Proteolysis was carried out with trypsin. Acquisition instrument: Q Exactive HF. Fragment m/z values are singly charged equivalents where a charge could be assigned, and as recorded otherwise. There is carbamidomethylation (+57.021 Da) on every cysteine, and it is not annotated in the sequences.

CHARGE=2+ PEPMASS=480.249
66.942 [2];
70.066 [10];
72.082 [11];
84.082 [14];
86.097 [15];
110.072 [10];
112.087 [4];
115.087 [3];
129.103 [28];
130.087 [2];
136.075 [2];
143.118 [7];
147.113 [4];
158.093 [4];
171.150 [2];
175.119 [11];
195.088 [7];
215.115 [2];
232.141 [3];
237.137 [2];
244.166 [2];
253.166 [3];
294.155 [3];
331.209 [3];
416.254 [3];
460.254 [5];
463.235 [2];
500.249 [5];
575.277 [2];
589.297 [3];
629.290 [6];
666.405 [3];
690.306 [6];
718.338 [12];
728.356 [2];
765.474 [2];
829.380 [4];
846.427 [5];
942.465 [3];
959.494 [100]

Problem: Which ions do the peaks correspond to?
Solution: y(1) +R at 175.119; y(2) +G at 232.141; y(3) +V at 331.209; y(4) +E at 460.254; y(5) +D at 575.277; y(6) +D at 690.306; b(4) at 500.249; b(5) +E at 629.290; b(6) +V at 728.356; y(1)-NH3 at 158.093; y(2)-NH3 at 215.115; y(7)-NH3 at 829.380; b(2)-NH3 at 253.166; parent at 959.494; imm. V at 72.082; imm. L/I at 86.097; imm. R-NH3 at 112.087

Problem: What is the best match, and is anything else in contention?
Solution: {"LRDDEVGR": "very high"}

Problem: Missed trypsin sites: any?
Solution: Uncut after R2; total 1.